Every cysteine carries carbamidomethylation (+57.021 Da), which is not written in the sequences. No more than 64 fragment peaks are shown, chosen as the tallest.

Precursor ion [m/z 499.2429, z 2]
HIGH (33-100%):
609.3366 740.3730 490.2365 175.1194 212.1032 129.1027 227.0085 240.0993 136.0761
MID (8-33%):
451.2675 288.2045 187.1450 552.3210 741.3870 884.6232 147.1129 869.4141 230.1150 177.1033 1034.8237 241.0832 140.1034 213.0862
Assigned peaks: 609.3366 [y5+]; 740.3730 [y6+]; 490.2365 [precursor-H2O++]; 175.1194 [y1+]; 240.0993 [b2-H2O+]; 136.0761 [imm. Y]; 451.2675 [y3+]; 288.2045 [y2+]; 552.3210 [y4+]; 869.4141 [y7+]; 230.1150 [a2+]; 241.0832 [b2-NH3+]
Top candidate: QEMGTYLR (confidence 0.99)
Matched intensity: 66%
Cleavages seen: 7 of 7
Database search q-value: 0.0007
Protein match: Zinc finger MYND domain-containing protein 11 (ZMYND11, Q15326)
Organism: Homo sapiens
Neutral mass: 996.471 Da
Residues the ladder does not order: none

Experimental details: The biological material was derived from Homo sapiens. Proteolysis was carried out with trypsin. For these measurements the instrument was Orbitrap Exploris 480 and fragmentation was done by HCD.